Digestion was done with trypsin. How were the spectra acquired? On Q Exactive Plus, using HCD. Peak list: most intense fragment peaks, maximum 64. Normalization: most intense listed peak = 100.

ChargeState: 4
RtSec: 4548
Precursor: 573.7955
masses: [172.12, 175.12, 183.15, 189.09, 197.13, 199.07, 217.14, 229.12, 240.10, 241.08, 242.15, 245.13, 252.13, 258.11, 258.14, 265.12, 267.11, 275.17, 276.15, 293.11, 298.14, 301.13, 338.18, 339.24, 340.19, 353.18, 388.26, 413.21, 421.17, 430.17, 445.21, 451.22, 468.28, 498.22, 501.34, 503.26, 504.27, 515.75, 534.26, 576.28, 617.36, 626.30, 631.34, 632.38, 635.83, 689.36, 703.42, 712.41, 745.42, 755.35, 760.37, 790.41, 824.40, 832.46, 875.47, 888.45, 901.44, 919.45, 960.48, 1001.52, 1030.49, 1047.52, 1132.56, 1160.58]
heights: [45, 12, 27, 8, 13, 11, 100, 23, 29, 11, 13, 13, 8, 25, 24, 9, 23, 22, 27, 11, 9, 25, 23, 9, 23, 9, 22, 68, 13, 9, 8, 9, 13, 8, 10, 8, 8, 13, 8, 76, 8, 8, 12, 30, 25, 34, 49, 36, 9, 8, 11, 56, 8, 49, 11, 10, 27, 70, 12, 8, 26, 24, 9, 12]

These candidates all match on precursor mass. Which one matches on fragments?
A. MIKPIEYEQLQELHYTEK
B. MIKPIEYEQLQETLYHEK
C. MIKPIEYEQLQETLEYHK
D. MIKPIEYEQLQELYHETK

B, which is MIKPIEYEQLQETLYHEK. Matched b and y ions per candidate: 10 for A, 13 for B, 11 for C and 9 for D.

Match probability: 99%
Marked peaks:
| m/z | ion |
|---|---|
| 217.14 | a2 |
| 240.10 | int. EQ-18 |
| 242.15 | int. QL |
| 245.13 | b2 |
| 258.11 | int. EQ |
| 258.14 | y2-18 |
| 265.12 | int. EY-28 |
| 267.11 | int. HE |
| 276.15 | y2 |
| 293.11 | int. EY |
| 301.13 | int. YH |
| 339.24 | int. IKP |
| 340.19 | int. PIE |
| 413.21 | y3 |
| 421.17 | int. YEQ |
| 430.17 | int. YHE |
| 451.22 | y7-18^2 |
| 468.28 | int. KPIE |
| 515.75 | y8-17^2 |
| 576.28 | y4 |
| 635.83 | y10-18^2 |
| 689.36 | y5 |
| 712.41 | b6 |
| 790.41 | y6 |
| 875.47 | b7 |
| 901.44 | y7-18 |
| 919.45 | y7 |
| 960.48 | y15^2 |
| 1030.49 | y8-17 |
| 1047.52 | y8 |
| 1132.56 | b9 |
| 1160.58 | y9 |